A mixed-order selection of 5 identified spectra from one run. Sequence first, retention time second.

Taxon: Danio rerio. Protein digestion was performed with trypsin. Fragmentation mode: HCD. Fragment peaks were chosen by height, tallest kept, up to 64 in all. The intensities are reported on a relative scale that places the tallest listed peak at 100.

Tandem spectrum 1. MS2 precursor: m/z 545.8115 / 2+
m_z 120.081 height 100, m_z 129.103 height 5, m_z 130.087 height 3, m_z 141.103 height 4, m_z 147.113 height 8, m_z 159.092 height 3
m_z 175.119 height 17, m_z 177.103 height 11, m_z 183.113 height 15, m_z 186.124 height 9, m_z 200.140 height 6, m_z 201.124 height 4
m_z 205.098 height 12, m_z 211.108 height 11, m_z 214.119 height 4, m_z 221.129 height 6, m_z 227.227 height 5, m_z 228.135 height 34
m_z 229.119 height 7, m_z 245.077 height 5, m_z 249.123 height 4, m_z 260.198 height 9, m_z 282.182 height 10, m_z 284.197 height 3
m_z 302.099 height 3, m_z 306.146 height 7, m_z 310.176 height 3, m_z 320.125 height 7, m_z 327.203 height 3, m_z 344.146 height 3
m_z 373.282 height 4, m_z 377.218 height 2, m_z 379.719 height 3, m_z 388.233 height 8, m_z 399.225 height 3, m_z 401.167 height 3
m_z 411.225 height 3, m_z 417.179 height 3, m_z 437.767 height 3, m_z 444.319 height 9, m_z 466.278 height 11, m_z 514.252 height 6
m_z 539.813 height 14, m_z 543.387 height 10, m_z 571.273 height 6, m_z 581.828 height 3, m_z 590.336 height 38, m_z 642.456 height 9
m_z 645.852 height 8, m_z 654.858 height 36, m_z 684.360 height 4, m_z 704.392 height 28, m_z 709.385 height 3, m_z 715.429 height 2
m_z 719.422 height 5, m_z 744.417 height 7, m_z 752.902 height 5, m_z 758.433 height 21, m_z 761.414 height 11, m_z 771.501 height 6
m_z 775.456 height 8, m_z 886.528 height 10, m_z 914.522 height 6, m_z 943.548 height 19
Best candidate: FGDEVVAIIK 99%
Identified fragments: 120.081 (imm(F)); 129.103 (y1-H2O); 130.087 (y1-NH3); 147.113 (y1); 177.103 (a2); 205.098 (b2); 260.198 (y2); 284.197 (internal VAI); 302.099 (internal GDE); 320.125 (b3); 344.146 (internal DEV); 373.282 (y3); 399.225 (internal EVVA); 401.167 (internal GDEV); 444.319 (y4); 543.387 (y5); 642.456 (y6); 771.501 (y7); 886.528 (y8); 943.548 (y9)
Eluted at 77.8 min

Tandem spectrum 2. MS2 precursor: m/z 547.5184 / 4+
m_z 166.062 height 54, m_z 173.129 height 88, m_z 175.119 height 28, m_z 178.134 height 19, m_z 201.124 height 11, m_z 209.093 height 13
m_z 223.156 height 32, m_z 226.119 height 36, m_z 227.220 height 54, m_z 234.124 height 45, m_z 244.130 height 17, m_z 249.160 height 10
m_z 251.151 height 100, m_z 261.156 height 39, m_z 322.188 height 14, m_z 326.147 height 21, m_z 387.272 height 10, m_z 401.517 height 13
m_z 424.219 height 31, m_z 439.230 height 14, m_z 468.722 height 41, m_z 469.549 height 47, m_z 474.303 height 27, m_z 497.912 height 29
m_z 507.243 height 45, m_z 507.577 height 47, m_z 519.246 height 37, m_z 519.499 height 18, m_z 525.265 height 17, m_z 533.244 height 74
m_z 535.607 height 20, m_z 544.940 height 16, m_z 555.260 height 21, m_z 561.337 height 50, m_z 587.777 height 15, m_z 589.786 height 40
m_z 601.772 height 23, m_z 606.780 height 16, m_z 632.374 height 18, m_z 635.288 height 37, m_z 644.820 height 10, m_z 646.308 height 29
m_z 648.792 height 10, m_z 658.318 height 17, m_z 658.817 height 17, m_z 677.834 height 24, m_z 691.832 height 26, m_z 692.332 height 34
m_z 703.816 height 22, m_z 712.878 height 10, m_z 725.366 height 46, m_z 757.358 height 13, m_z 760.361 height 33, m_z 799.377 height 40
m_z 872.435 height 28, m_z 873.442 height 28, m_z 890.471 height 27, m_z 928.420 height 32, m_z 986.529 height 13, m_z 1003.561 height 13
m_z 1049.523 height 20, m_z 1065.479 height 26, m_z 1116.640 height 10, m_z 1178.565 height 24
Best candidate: LHAMRPEVDEHFGLMYNK 99%
Identified fragments: 223.156 (a2); 244.130 (y2-NH3); 251.151 (b2); 261.156 (y2); 322.188 (b3); 424.219 (y3); 507.243 (b13^3); 507.577 (b13^3 M+1); 519.246 (y17^4); 519.499 (y17^4 M+1); 525.265 (b9^2); 544.940 (b14^3); 555.260 (y4); 589.786 (b10^2); 646.308 (y16^3); 658.318 (b11^2); 658.817 (b11^2 M+1); 725.366 (y6); 760.361 (b13^2); 872.435 (y7); 873.442 (y7 M+1); 1049.523 (b9); 1178.565 (b10)
Eluted at 58.5 min

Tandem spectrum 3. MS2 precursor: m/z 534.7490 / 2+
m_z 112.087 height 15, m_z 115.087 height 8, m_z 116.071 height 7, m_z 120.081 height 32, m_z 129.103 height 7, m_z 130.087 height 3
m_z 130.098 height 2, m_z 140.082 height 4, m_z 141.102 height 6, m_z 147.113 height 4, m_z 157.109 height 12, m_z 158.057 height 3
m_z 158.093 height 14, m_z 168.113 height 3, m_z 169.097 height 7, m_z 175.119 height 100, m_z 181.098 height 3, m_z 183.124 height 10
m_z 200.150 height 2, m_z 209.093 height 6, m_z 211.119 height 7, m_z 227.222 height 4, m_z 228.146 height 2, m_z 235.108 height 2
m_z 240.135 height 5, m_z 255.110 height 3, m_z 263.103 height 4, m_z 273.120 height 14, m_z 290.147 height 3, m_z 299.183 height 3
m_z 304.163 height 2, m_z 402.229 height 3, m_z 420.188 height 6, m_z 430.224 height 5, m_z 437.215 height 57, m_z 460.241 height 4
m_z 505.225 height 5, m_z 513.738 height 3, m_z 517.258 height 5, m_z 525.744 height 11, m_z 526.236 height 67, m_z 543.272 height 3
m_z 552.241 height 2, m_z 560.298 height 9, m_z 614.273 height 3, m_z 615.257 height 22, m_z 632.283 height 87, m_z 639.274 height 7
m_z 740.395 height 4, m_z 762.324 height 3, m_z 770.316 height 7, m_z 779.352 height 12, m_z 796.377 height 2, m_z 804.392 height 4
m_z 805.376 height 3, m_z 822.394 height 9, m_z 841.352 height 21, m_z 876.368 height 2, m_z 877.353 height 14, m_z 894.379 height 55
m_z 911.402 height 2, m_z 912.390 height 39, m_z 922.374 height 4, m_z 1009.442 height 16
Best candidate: RAAMSDFDR 99%
Identified fragments: 112.087 (imm(R-NH3)); 120.081 (imm(F)); 157.109 (y1-H2O); 158.093 (y1-NH3); 175.119 (y1); 200.150 (a2); 211.119 (b2-NH3); 228.146 (b2); 235.108 (internal DF-CO); 263.103 (internal DF); 273.120 (y2-NH3); 290.147 (y2); 299.183 (b3); 402.229 (a4); 420.188 (y3-NH3); 430.224 (b4); 437.215 (y3); 517.258 (b5); 525.744 (precursor-H2O^2); 526.236 (precursor-NH3^2); 552.241 (y4); 614.273 (b6-H2O); 615.257 (b6-NH3); 632.283 (b6); 639.274 (y5); 762.324 (b7-NH3); 770.316 (y6); 779.352 (b7); 841.352 (y7); 876.368 (b8-H2O); 877.353 (b8-NH3); 894.379 (b8); 912.390 (y8)
Eluted at 26.4 min

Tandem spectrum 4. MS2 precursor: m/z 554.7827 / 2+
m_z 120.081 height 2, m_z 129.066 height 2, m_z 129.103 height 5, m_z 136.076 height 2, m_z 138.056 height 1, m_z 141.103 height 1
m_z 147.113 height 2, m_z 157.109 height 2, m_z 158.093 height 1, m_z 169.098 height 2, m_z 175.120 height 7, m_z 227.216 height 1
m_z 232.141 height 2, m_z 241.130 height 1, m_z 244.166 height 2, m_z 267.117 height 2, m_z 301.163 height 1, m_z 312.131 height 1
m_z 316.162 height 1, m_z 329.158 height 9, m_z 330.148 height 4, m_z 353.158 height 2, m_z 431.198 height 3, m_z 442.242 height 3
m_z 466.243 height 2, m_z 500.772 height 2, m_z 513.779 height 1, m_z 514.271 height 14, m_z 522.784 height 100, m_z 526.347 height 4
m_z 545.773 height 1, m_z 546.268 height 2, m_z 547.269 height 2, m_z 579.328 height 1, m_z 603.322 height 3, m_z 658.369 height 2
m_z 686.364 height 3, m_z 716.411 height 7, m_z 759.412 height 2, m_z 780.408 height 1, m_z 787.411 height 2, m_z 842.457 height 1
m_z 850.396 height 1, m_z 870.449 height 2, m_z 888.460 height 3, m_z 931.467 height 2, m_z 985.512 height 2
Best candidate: RGDLPFTM[Oxidation]R 99%
Identified fragments: 120.081 (imm(F)); 157.109 (y1-H2O); 158.093 (y1-NH3); 175.120 (y1); 301.163 (a3); 312.131 (b3-NH3); 329.158 (b3); 442.242 (b4); 522.784 (precursor-CH4SO^2); 545.773 (precursor-H2O^2); 546.268 (precursor-NH3^2); 603.322 (y5-CH4SO); 658.369 (a6); 686.364 (b6); 716.411 (y6-CH4SO); 759.412 (a7); 780.408 (y6); 787.411 (b7); 870.449 (b8-CH4SO); 888.460 (y8-CH4SO)
Eluted at 38.1 min

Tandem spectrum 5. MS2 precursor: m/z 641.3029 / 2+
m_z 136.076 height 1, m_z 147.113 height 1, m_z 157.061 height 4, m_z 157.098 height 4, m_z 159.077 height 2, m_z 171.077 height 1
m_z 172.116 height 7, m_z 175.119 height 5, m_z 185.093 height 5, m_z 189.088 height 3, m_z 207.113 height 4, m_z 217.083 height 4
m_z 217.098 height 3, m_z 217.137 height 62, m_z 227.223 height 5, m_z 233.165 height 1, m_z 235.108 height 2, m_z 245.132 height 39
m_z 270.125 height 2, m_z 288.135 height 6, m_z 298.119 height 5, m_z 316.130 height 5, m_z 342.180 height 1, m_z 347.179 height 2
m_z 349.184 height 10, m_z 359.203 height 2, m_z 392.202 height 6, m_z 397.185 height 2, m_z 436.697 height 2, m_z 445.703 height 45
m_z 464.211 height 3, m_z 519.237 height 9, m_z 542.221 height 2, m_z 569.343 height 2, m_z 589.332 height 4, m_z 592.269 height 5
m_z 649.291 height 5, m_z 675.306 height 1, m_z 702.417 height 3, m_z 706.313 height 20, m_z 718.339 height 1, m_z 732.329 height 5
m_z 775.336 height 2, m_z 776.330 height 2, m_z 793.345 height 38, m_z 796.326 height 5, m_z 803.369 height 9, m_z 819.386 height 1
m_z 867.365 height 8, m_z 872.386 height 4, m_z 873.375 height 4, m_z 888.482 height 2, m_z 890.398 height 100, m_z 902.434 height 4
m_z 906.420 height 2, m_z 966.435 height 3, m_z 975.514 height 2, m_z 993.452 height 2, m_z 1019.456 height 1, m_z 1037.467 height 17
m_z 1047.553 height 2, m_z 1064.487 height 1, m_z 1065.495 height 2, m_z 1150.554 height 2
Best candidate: MLFPSGGQDSSR 99%
Identified fragments: 157.098 (internal PS-CO); 175.119 (y1); 185.093 (internal PS); 217.137 (a2); 245.132 (b2); 349.184 (y3); 392.202 (b3); 436.697 (y9-H2O^2); 445.703 (y9^2); 464.211 (y4); 519.237 (y10^2); 542.221 (internal PSGGQD); 592.269 (y5); 649.291 (y6); 706.313 (y7); 775.336 (y8-H2O); 793.345 (y8); 872.386 (y9-H2O); 873.375 (y9-NH3); 890.398 (y9); 1019.456 (y10-H2O); 1037.467 (y10); 1150.554 (y11)
Looks chimeric with: FSASGELGTGNIK, charge 2, m/z 640.83; its peaks: 147.113 (y1); 235.108 (b2); 589.332 (y6); 702.417 (y7); 888.482 (y9); 975.514 (y10)
Eluted at 52.0 min